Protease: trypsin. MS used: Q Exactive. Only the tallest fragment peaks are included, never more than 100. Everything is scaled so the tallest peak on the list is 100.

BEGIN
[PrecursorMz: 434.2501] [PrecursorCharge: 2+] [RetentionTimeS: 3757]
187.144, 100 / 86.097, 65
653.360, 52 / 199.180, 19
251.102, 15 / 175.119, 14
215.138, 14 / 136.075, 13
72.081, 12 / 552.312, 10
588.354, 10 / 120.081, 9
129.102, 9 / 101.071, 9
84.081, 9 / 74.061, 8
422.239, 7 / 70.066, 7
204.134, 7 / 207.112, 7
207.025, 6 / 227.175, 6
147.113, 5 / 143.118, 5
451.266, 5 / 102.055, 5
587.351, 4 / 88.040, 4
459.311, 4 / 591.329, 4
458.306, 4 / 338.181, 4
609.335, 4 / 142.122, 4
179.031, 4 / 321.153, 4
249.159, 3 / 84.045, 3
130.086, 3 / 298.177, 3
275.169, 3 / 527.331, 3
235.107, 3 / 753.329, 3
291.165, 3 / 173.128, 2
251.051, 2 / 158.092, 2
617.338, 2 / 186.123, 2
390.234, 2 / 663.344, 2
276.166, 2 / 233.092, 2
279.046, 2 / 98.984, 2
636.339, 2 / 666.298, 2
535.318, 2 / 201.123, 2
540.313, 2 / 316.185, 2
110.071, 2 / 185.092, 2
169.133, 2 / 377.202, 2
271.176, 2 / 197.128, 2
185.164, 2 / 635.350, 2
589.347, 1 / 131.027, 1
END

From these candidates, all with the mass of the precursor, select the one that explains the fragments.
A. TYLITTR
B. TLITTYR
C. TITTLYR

Answer: C, TITTLYR. Matched b and y ions per candidate: 2 for A, 4 for B and 7 for C.

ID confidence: 95%
Identified fragments: a1 at 74.061; Imm-L/I at 86.097; Imm-Y at 136.075; y1-NH3 at 158.092; y1 at 175.119; a2 at 187.144; b2-H2O at 197.128; b2 at 215.138; b3-H2O at 298.177; b3 at 316.185; y2-NH3 at 321.153; y2 at 338.181; y3 at 451.266; y4 at 552.312; y5-H2O at 635.350; y5-NH3 at 636.339; y5 at 653.360